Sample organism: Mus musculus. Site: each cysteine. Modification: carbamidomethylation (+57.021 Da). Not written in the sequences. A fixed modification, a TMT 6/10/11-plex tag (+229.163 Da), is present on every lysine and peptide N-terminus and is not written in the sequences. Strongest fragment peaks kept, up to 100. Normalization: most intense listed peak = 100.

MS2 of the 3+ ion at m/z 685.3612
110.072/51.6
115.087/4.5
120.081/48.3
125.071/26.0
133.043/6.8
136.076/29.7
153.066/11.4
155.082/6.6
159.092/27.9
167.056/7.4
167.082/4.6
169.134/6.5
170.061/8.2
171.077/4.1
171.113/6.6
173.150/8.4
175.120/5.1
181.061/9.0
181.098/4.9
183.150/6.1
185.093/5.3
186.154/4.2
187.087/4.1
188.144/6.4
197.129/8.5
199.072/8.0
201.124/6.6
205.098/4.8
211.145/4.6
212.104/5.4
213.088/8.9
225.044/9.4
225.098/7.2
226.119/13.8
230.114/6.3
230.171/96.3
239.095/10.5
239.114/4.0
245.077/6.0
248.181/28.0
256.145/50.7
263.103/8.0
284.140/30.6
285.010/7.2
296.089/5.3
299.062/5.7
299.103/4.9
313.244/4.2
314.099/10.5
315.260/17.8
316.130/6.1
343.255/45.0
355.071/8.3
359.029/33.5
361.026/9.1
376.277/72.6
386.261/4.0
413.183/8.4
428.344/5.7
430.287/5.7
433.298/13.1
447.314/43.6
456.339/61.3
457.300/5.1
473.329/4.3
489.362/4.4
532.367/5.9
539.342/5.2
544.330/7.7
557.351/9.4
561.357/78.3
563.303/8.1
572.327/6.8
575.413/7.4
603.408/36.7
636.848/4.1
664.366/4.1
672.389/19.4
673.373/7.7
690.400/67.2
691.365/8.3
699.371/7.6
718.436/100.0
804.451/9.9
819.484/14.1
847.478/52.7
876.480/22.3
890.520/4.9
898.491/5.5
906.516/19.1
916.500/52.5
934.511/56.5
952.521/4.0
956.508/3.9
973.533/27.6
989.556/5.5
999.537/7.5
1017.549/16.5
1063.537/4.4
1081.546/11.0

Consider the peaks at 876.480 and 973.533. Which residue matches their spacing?
That is a gap of 97.053, so it matches proline (P) (residue mass 97.053).

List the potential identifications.
LLFN[Deamidated]ESM[Oxidation]PWENAK, very strong, 99%

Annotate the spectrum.
376.277 [y1], 447.314 [y2], 561.357 [y3], 690.400 [y4], 876.480 [y5], 973.533 [y6], 343.255 [b1], 456.339 [b2], 603.408 [b3], 718.436 [b4], 847.478 [b5], 934.511 [b6], 1081.546 [b7], 430.287 [y2-NH3], 544.330 [y3-NH3], 672.389 [y4-H2O], 673.373 [y4-NH3], 956.508 [y6-NH3], 916.500 [b6-H2O], 1017.549 [b7-CH4SO], 1063.537 [b7-H2O], 315.260 [a1], 428.344 [a2], 575.413 [a3], 819.484 [a5], 906.516 [a6], 245.077 [int. N[Deamidated]E], 256.145 [int. PW-CO], 263.103 [int. FN[Deamidated]], 284.140 [int. PW], 316.130 [int. WE], 413.183 [int. PWE], 120.081 [F immonium], 159.092 [W immonium], 230.171 [intact tag]

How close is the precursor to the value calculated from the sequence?
The theoretical m/z is 685.3605, which gives an error of +1.1 ppm.

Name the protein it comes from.
Sodium channel protein type 7 subunit alpha (Scn7a, B1AYL1), residues 1110 to 1122.

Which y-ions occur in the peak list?
y1, y2, y3, y4, y5 and y6.

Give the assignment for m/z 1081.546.
You are looking at b7 at m/z 1081.546, which corresponds to the first 7 residues (LLFNESM), charge 1+.